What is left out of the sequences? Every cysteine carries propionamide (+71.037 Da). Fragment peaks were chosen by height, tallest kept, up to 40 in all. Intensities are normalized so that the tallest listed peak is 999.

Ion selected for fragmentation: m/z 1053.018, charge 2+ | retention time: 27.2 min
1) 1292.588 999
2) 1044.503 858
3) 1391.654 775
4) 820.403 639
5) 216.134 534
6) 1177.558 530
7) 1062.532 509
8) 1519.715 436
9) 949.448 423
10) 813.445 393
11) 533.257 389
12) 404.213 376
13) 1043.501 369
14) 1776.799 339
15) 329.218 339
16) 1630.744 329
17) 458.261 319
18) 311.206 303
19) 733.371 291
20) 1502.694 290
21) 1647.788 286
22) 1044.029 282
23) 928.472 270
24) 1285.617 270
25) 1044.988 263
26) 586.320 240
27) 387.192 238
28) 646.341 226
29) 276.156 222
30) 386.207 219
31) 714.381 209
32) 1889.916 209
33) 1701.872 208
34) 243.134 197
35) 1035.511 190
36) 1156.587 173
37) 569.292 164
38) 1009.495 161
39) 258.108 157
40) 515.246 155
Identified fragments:
m/z 276.156: y2 +EK
m/z 404.213: y3 +Q
m/z 533.257: y4 +E
m/z 646.341: y5 +L
m/z 733.371: y6 +S
m/z 820.403: y7 +S
m/z 949.448: y8 +E
m/z 1062.532: y9 +L
m/z 1177.558: y10 +D
m/z 1292.588: y11 +D
m/z 1391.654: y12 +V
m/z 1519.715: y13 +Q
m/z 1647.788: y14 +Q
m/z 1776.799: y15 +E
m/z 1889.916: y16 +L
m/z 1009.495: y17++ +K
m/z 216.134: b2 +SK
m/z 329.218: b3 +L
m/z 458.261: b4 +E
m/z 586.320: b5 +Q
m/z 714.381: b6 +Q
m/z 813.445: b7 +V
m/z 928.472: b8 +D
m/z 1043.501: b9 +D
m/z 1156.587: b10 +L
m/z 1285.617: b11 +E
m/z 386.207: y3-H2O
m/z 387.192: y3-NH3
m/z 515.246: y4-H2O
m/z 1502.694: y13-NH3
m/z 1630.744: y14-NH3
m/z 311.206: b3-H2O
m/z 569.292: b5-NH3
m/z 1044.503: precursor-NH3++
m/z 243.134: LE internal
m/z 258.108: EQ internal
Ranked matches:
#1 SKLEQQVDDLESSLEQEK (confidence 99%)
PTMs: none
Chemical formula: C87H145N23O37
Share of listed intensity explained: 93%
Bonds covered: 16 of 17
Neutral mass: 2104.021 Da
Residues the ladder does not order: E17-K18

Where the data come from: The sample originates from Mus musculus. Experimental condition: strain: C2C12A2 myoblast subclone; material: small extracellular vesicles (exosomes) from culture supernatant; extract: ultracentrifugation exosome pellet, SDS-PAGE in-gel trypsin digest. Enzyme used for proteolysis: trypsin. The fragmentation method was HCD, and the measurements were made on Orbitrap Exploris 240.